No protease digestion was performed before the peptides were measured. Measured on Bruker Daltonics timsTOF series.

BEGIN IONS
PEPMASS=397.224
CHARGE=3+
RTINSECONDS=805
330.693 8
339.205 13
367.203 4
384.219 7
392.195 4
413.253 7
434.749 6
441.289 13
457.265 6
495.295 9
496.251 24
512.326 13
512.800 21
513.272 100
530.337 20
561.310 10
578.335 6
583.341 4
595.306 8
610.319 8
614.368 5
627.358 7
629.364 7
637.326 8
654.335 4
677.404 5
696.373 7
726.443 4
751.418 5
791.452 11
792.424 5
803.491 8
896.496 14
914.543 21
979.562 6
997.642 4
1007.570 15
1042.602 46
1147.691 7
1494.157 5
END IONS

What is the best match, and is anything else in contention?
RLQDVRQKF (high)

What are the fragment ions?
513.272,b4
496.251,b4-NH3
512.800,b8^2
1007.570,b8-NH3
896.496,b7
339.205,y5^2
512.326,internal VRQK
561.310,y4-NH3
330.693,y5-NH3^2
413.253,internal RQK
578.335,y4
792.424,y6
751.418,b6-NH3
677.404,y5

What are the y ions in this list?
y4, y5 and y6.

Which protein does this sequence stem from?
Centrosomal protein of 112 kDa (CEP112, Q8N8E3), residues 845 to 853.

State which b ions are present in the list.
b4, b7 and b8.

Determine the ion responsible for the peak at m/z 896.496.
The ion b7 accounts for m/z 896.496: the first 7 residues (RLQDVRQ), charge 1+.